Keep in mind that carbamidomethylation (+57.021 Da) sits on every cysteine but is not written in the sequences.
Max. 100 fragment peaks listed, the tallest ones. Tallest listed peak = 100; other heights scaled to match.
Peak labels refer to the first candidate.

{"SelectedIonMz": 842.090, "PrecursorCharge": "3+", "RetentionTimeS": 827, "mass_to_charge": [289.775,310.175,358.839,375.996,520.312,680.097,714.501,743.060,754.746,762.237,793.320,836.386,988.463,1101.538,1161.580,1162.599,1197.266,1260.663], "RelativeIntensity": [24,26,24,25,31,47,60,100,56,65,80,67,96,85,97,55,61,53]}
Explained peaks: 988.463 (y9), 1101.538 (y10), 1161.580 (b10), 1260.663 (b11)
Peptide candidates: {"FRQELTSLADVYINDAFGTAHR": "60%"}
Observed mass: 2523.248 Da

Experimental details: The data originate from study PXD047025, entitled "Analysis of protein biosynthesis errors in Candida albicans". The sample derives from Candida albicans. The sample: strain: T0; genotype: wild type; material: cells; medium: YPD; time: exponential phase (OD 1.0-1.5). The digestion used trypsin. The instrument was Q Exactive.